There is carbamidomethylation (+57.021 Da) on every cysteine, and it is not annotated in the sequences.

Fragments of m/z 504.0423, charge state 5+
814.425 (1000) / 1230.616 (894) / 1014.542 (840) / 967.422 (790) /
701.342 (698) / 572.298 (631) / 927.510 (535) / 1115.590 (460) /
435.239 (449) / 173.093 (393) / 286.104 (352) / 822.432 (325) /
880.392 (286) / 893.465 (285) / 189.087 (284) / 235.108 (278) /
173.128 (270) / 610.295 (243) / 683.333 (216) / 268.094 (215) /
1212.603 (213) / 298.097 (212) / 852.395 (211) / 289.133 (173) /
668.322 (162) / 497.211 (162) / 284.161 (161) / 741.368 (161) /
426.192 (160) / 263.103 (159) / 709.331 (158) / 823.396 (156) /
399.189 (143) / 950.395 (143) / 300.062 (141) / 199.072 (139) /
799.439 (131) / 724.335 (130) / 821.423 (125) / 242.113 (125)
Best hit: ATSGNTHLGGQDFDTSLLEHCKK
Chance of being right: 90%
Theoretical neutral mass: 2515.1762 Da
Precursor mass error: -0.4 ppm
Share of listed intensity explained: 61%
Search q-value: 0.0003
Neutral mass: 2515.175 Da
Assigned peaks: b2 173.093, TS internal 189.087, DF-CO internal 235.108, b3-H2O 242.113, DF internal 263.103, CK internal 289.133, HC internal 298.097, HCK internal 426.192, y3 435.239, y4 572.298, y5-H2O 683.333, y5 701.342, y6 814.425, y7 927.510, y8 1014.542, y9 1115.590, y10-H2O 1212.603, y10 1230.616

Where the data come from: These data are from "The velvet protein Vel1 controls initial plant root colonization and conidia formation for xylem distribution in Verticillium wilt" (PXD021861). The analysed material came from Verticillium dahliae JR2. Sample details: strain: JR2; material: mycelium; medium: potato dextrose medium; time: 72 h growth; extract: GFP-Trap affinity pull-down. Enzyme: trypsin. The instrument was Q Exactive HF. Charge deconvolution was applied to those fragments whose charge was readable.